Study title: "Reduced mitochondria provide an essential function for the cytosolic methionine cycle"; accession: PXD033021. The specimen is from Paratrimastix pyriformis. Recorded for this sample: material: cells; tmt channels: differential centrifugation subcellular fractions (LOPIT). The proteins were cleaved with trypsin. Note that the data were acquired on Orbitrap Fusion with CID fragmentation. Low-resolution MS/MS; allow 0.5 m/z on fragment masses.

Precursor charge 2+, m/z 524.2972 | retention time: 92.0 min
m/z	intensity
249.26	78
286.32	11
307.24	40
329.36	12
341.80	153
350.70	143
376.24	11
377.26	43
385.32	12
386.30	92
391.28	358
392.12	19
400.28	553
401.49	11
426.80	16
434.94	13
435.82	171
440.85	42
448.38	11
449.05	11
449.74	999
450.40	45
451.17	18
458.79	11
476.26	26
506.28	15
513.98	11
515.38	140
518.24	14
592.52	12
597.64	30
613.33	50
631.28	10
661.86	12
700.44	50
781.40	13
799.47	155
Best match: (+229.16)-VFHSVVM
Confidence: 99%
Molecular formula: C46[13C]4H79N10[15N]O11S | Matched intensity: 79% | Cleavages seen: 5 of 6 | From protein: CRE-TAG-53 protein (PAPYR_2922, A0ABQ8UND7) | Species: Paratrimastix pyriformis | Cleavage: one end was not made by the enzyme
Peaks accounted for:
249.26	78	y2
286.32	11	none
307.24	40	none
329.36	12	none
341.80	153	b4-H2O++
350.70	143	b4++
376.24	11	none
377.26	43	none
385.32	12	none
386.30	92	none
391.28	358	b5-H2O++
392.12	19	none
400.28	553	b5++
401.49	11	none
426.80	16	none
434.94	13	none
435.82	171	none
440.85	42	none
448.38	11	none
449.05	11	none
449.74	999	b6++
450.40	45	none
451.17	18	none
458.79	11	none
476.26	26	b2
506.28	15	none
513.98	11	none
515.38	140	precursor-H2O++
518.24	14	none
592.52	12	none
597.64	30	none
613.33	50	b3
631.28	10	none
661.86	12	none
700.44	50	b4
781.40	13	none
799.47	155	b5